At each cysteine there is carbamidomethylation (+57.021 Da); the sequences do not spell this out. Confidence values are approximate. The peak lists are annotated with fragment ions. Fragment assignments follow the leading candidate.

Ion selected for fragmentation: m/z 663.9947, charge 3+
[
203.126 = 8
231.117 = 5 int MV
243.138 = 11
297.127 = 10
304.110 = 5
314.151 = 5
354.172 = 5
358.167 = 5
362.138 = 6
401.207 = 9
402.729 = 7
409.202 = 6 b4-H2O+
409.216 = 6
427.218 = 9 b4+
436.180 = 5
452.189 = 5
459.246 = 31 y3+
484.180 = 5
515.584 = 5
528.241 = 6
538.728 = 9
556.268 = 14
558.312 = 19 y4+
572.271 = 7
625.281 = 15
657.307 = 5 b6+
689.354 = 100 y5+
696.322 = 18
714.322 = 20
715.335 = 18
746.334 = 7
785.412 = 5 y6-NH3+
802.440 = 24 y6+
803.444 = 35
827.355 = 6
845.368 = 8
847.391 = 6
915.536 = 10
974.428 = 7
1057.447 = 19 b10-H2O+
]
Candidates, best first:
1. PSELETAMESLIMVFHR [firm, 99%]
Chemical formula: C87H140N22O27S2
Calculated mass: 1988.9700 Da
Matched intensity: 44%
Cleavages seen: 6 of 16
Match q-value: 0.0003
Precursor neutral mass: 1988.962 Da
Residues whose order the peaks leave open: P1-L4, E5-T6, A7-L11, F15-R17

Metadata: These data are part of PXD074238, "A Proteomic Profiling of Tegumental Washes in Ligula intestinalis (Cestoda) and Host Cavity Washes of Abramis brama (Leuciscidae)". The sample: extract: PBS wash with protease inhibitors. Protease: trypsin. The peptides were measured on timsTOF Pro.